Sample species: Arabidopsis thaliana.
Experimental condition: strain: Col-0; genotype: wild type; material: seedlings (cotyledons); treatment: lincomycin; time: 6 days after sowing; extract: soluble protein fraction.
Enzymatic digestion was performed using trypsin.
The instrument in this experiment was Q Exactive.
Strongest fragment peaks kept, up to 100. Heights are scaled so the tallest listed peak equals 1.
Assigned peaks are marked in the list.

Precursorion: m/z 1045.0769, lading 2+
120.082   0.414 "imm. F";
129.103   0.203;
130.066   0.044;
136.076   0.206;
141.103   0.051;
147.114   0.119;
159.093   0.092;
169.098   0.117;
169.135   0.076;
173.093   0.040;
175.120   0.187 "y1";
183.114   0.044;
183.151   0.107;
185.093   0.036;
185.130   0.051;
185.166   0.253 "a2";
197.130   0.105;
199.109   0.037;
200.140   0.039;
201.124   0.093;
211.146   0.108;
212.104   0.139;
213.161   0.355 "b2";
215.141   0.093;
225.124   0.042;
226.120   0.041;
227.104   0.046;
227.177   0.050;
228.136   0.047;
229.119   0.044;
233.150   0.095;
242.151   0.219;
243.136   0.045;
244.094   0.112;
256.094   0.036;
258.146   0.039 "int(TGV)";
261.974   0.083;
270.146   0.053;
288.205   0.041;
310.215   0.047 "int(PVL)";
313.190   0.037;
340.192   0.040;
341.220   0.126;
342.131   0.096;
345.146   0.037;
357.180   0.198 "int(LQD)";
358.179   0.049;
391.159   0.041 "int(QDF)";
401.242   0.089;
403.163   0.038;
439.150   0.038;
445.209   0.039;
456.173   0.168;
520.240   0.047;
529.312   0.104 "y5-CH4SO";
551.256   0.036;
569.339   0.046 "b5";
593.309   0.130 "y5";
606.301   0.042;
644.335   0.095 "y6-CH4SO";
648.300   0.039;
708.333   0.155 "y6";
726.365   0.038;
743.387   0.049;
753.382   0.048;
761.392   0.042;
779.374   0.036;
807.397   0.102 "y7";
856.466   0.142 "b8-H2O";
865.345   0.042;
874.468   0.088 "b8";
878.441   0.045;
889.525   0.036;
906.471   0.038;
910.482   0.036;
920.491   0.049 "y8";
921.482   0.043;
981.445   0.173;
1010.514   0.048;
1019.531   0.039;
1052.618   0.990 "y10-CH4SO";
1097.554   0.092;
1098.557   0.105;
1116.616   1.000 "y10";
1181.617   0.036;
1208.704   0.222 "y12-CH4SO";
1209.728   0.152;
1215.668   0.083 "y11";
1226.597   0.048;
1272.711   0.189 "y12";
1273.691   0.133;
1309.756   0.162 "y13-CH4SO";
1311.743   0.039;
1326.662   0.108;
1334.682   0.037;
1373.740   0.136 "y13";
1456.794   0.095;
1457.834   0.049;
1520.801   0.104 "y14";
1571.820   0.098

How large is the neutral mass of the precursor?
Result 2088.139 Da; calc: (m/z − 1.00728) × 2.

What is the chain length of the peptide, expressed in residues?
19 amino acid residues.

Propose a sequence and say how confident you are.
VILQDFTGVPVLVDLASM(ox)R (near certain)

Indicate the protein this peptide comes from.
Aconitate hydratase 2, mitochondrial (ACO2, Q94A28), residues 184 to 202; number of other genes with the same peptide: 2.

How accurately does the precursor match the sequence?
Theory gives m/z 1045.0717; the error is then +4.9 ppm.

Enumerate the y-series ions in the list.
y1, y5, y6, y7, y8, y10, y11, y12, y13 and y14.

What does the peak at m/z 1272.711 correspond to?
The ion y12 accounts for m/z 1272.711: the last 12 residues (GVPVLVDLASMR), charge 1+.